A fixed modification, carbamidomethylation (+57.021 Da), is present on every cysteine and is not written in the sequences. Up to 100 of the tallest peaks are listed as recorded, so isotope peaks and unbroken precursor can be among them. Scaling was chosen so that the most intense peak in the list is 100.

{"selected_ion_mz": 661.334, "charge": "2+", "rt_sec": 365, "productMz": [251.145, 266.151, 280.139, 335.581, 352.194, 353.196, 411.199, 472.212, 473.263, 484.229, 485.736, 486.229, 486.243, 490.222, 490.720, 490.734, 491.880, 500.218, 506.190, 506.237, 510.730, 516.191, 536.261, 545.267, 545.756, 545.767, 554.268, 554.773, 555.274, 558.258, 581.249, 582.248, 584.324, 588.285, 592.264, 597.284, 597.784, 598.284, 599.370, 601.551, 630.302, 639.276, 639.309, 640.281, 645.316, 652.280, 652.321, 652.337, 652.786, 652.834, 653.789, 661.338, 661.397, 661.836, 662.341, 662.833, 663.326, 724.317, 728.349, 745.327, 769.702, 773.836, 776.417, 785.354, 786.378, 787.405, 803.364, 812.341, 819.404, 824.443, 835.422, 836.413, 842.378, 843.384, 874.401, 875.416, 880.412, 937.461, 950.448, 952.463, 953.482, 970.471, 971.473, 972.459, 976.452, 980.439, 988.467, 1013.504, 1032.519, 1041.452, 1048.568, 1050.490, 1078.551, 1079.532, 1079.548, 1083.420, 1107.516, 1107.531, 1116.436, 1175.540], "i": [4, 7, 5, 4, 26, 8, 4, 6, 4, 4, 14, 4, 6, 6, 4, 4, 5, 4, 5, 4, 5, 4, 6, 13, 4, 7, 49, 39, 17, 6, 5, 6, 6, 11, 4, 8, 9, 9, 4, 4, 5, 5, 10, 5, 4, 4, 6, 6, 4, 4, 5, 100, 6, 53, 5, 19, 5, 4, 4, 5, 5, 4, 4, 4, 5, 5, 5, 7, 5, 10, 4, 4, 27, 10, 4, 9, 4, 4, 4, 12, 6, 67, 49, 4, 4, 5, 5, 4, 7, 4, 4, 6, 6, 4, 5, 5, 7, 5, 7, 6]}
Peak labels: 645.316: y6 | 970.471: y9 +PDL | 485.736: y9^2 | 1107.531: y10 +H | 554.268: y10^2 | 352.194: b3 +TLH | 835.422: b8 | 950.448: b9 +D | 1078.551: b10 +K | 1175.540: b11 +D[Dehydrated] | 588.285: b11^2 | 952.463: y9-18 | 545.267: y10-18^2 | 545.756: y10-17^2 | 652.337: precursor-18^2 | 661.338: precursor^2 | 353.196: b3+i | 486.243: y9^2+i | 545.767: y10-18^2+i | 554.773: y10^2+i | 555.274: y10^2+2i | 652.834: precursor-18^2+i | 661.836: precursor^2+i | 662.341: precursor^2+2i | 971.473: y9+i | 1079.548: b10+i
Likeliest peptide: TLHPDLGTDKD[Dehydrated]K
ID confidence: doubtful
Competing matches: TLHPD[Dehydrated]LGTDKDK [doubtful]
Localization is not certain.
Measured neutral mass: 1320.653 Da

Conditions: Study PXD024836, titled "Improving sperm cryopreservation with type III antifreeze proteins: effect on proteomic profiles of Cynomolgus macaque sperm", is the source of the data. The digestion used trypsin. Measurements were performed with timsTOF Pro as the instrument.